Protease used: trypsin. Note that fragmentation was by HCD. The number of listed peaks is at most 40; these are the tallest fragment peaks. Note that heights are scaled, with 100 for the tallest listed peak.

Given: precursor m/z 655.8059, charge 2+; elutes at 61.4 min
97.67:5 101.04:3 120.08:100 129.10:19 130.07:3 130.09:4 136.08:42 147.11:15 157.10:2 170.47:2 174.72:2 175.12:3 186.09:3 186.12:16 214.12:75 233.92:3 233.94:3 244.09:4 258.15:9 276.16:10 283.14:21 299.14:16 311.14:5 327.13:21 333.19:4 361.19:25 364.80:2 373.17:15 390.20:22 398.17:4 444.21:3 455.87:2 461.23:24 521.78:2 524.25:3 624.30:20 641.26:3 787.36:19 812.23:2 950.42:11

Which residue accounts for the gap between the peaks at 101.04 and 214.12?
Gap: 113.08 | Match: leucine or isoleucine (L/I) | Residue mass: 113.08

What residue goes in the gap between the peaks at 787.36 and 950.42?
It works out to 163.06, which fits tyrosine (Y) (residue mass 163.06).

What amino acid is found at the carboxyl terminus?
K = lysine.

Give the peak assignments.
147.11 = y1 +K; 276.16 = y2 +E; 390.20 = y3 +N; 461.23 = y4 +A; 624.30 = y5 +Y; 787.36 = y6 +Y; 950.42 = y7 +Y; 101.04 = b1 +(+43.01)-G; 214.12 = b2 +L; 361.19 = b3 +F; 524.25 = b4 +Y; 129.10 = y1-H2O; 130.09 = y1-NH3; 258.15 = y2-H2O; 373.17 = y3-NH3; 444.21 = y4-NH3; 186.12 = a2; 333.19 = a3; 244.09 = internal NE; 283.14 = internal FY-CO; 299.14 = internal YY-CO; 311.14 = internal FY; 327.13 = internal YY; 398.17 = internal YYA; 120.08 = immonium F; 136.08 = immonium Y

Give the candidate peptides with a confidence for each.
(+43.01)-GLFYYYANEK 99%

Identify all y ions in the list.
y1, y2, y3, y4, y5, y6 and y7.

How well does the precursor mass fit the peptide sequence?
The mass error is -0.5 ppm, as the calculated m/z is 655.8062.